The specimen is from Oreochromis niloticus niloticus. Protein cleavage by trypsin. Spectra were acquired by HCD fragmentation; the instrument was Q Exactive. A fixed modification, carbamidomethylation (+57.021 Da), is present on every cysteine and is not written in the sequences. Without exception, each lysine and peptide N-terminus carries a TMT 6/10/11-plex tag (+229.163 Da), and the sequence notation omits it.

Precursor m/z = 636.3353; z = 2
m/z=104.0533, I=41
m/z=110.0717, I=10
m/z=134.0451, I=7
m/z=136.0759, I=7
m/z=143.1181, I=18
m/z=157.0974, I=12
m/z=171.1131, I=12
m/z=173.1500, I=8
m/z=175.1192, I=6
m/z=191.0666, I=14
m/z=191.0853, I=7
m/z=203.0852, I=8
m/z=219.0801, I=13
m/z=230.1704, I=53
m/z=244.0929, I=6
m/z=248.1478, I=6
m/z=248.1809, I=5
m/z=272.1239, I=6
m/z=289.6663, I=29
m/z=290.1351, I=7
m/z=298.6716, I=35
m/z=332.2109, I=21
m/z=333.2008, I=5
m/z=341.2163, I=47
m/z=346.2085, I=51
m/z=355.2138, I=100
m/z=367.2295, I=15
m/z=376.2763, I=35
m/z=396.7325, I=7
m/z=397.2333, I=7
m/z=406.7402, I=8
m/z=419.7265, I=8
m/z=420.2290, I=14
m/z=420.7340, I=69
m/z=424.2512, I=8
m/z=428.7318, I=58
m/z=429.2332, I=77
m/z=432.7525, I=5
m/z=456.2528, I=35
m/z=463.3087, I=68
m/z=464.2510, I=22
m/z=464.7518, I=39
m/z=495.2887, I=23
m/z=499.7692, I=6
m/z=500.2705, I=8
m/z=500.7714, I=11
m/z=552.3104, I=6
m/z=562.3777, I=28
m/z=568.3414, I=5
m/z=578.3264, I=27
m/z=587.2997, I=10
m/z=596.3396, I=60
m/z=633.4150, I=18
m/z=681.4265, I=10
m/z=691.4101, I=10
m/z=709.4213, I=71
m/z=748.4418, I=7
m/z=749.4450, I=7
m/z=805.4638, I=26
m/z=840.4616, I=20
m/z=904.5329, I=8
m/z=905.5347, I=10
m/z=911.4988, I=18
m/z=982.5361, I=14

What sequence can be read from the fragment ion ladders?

The precursor at m/z 636.3353 with charge 2+ has a neutral mass of 1270.656 Da.

Start at 19.018 (water plus a proton) and follow the y series from the C-terminus:
y1 134.0451: +115.0273 = D
y2 191.0666: +57.0215 = G
y3 290.1351: +99.0685 = V
Mass difference, last y ion to MH+: 981.53 = an unread stretch

b ions, from the N-terminus, starting at a proton (1.007):
b1 367.2295: +366.2222 = H with the terminal +229.16
b2 424.2512: +57.0217 = G
b3 495.2887: +71.0375 = A
b4 596.3396: +101.0509 = T
b5 709.4213: +113.0817 = L/I
b6 840.4616: +131.0403 = M
b7 911.4988: +71.0372 = A
b8 982.5361: +71.0373 = A
MH+ minus water minus the last b ion: 271.12 = possibly D + R

The matching sequence is HGATIMAAVGD, which has a calculated mass of 1270.654 Da. The steps do not tell L from I, so the letters chosen there are not shown by the ladders.

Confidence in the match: 0.99
Peaks accounted for:
immonium M	104.05
immonium H	110.07
y1	134.05
int AV-CO	143.12
int VG	157.10
int AV	171.11
y2	191.07
int MA	203.09
intact tag	230.17
y3-H2O	272.12
y3	290.14
b5-H2O++	346.21
b5++	355.21
b1	367.23
b6++	420.73
b2	424.25
b7++	456.25
b3	495.29
a4	568.34
b4-H2O	578.33
b4	596.34
a5	681.43
b5-H2O	691.41
b5	709.42
b6	840.46
b7	911.50
b8	982.54